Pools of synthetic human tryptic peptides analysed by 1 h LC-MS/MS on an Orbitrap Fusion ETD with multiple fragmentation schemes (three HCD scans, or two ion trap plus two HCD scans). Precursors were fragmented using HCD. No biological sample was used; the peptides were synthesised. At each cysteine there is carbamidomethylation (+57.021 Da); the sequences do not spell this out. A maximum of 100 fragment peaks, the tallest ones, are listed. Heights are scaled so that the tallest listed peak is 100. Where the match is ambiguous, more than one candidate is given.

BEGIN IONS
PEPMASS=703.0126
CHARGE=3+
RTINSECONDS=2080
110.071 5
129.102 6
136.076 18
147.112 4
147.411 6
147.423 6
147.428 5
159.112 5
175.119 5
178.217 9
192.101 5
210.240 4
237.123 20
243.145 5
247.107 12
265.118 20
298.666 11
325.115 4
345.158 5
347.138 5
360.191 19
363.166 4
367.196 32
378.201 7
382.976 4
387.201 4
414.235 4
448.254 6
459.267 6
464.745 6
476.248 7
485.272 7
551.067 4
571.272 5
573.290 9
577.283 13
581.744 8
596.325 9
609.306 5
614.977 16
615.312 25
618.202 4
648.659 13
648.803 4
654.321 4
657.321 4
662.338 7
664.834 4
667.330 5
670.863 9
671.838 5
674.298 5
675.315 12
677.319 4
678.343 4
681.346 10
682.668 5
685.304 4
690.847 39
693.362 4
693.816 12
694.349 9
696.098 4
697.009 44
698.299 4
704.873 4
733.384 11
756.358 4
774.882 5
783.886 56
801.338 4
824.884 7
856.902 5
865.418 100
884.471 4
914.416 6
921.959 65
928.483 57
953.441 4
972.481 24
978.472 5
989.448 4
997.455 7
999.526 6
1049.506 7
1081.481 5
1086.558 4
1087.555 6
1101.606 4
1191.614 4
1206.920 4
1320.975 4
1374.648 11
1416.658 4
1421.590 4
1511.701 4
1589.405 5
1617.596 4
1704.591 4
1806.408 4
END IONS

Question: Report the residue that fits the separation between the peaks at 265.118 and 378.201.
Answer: Gap of 113.083 observed, consistent with residue mass 113.084 for leucine or isoleucine (L/I).

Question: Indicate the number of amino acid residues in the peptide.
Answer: It contains 17 residues.

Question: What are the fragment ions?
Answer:
  110.071 Imm-H
  136.076 Imm-Y
  175.119 y1
  237.123 a2
  247.107 b2-H2O
  265.118 b2
  298.666 y5++
  360.191 b3-H2O
  367.196 y6++
  378.201 b3
  459.267 y4
  571.272 b9-NH3++
  577.283 y14+++
  596.325 y5
  614.977 y15+++
  615.312 y15+++ M+1
  648.659 y16+++
  662.338 y11++
  690.847 y12++
  697.009 parent-H2O+++
  733.384 y6
  756.358 b12++
  774.882 y13-H2O++
  783.886 y13++
  824.884 b13++
  856.902 y14-NH3++
  865.418 y14++
  921.959 y15++
  972.481 y16++
  1374.648 b11
  1511.701 b12

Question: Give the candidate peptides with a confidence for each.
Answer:
1) YTIYWGFRATDHHVQGR - 99%